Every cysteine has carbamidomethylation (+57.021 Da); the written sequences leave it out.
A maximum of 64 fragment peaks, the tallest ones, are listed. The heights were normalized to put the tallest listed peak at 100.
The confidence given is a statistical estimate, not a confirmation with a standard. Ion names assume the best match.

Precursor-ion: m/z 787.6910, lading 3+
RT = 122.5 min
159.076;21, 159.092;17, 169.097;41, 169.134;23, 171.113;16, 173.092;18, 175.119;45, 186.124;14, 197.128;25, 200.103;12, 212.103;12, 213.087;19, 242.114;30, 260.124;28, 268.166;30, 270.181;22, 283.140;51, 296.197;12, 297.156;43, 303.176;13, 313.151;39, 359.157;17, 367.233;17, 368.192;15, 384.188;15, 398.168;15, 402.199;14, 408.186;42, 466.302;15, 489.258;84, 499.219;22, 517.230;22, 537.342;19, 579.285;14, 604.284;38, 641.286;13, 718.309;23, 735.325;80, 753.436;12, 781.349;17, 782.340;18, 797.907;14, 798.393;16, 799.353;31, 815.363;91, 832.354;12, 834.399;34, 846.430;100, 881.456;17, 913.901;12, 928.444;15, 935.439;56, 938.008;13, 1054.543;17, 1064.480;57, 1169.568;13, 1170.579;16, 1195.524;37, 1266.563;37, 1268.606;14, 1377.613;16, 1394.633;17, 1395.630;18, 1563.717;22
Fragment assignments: b2 = 159.08 | imm(W) = 159.09 | int(PA) = 169.10 | int(AT) = 173.09 | y1 = 175.12 | int(AQ) = 200.10 | int(NP) = 212.10 | int(DP) = 213.09 | b3-H2O = 242.11 | b3 = 260.12 | int(PAN) = 283.14 | int(PAQ) = 297.16 | y2 = 303.18 | b4-H2O = 313.15 | y5-H2O 2+ = 359.16 | int(PAQA) = 368.19 | b5-H2O = 384.19 | int(DPAN) = 398.17 | b5 = 402.20 | y3 = 489.26 | b6-H2O = 499.22 | b6 = 517.23 | int(PANPAQ) = 579.29 | y4 = 604.28 | y5 = 735.33 | b9-H2O = 781.35 | b9-NH3 = 782.34 | b9 = 799.35 | y6 = 834.40 | y7 = 935.44 | y8 = 1064.48 | y9 = 1195.52 | y10 = 1266.56 | y11 = 1394.63 | y11 isotope = 1395.63
Leading candidate: SATAADPANPAQAMETVMDWQR [99%]
Molecular formula: C98H153N29O35S2
Calculated monoisotopic mass: 2360.0525 Da
Precursor error: -0.6 ppm
Intensity explained: 61%
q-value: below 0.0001
Protein match: Phasin domain-containing protein (SPO0412, Q5LWD0)
Protein positions: 79-100
Taxon: Ruegeria pomeroyi
Residues the ladder does not order: S1-A2, P7-N9, P10-A11
Likely also present: IGVLATLPPQTVDWDAHLLSGR, charge 3, m/z 787.10; its peaks: b2 = 171.11 | b3 = 270.18 | y7 = 753.44 | y9 = 1054.54 | y10 = 1169.57

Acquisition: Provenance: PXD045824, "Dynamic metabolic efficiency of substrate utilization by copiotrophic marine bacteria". Species listed for the study: Alteromonas macleodii and Ruegeria pomeroyi DSS-3. Conditions of this sample: strain: DSS-3; material: cells; medium: acetate. The protein sample was treated with trypsin for digestion. Which instrument? Orbitrap Fusion.